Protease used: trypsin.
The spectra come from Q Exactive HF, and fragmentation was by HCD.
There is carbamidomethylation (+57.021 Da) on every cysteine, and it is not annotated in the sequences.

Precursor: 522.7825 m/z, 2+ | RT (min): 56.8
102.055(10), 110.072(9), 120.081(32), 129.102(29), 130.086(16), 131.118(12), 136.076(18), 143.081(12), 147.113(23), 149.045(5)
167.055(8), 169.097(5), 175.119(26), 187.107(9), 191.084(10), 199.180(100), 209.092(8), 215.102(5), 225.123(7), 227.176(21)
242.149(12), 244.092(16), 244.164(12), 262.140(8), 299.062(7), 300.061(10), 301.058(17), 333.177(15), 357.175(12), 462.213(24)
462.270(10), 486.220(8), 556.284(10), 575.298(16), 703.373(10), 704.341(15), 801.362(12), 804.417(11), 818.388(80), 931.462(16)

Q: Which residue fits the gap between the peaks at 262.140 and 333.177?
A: The separation is 71.037, consistent with alanine (A) at residue mass 71.037.

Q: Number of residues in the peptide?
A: 9 amino acid residues.

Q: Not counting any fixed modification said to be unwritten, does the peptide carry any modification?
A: No, none.

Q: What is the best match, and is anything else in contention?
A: LLNEIEADK
Est. probability: 99%

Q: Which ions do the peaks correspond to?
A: 102.055 -> immonium E, 129.102 -> y1-H2O, 130.086 -> y1-NH3, 147.113 -> y1, 199.180 -> a2, 227.176 -> b2, 244.092 -> NE internal, 262.140 -> y2, 333.177 -> y3, 357.175 -> LNE internal, 462.213 -> y4, 486.220 -> NEIE internal, 575.298 -> y5, 704.341 -> y6, 801.362 -> y7-NH3, 818.388 -> y7, 931.462 -> y8

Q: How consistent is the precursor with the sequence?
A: The calculated m/z is 522.7822, so the error is +0.5 ppm.

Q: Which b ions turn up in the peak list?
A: b2.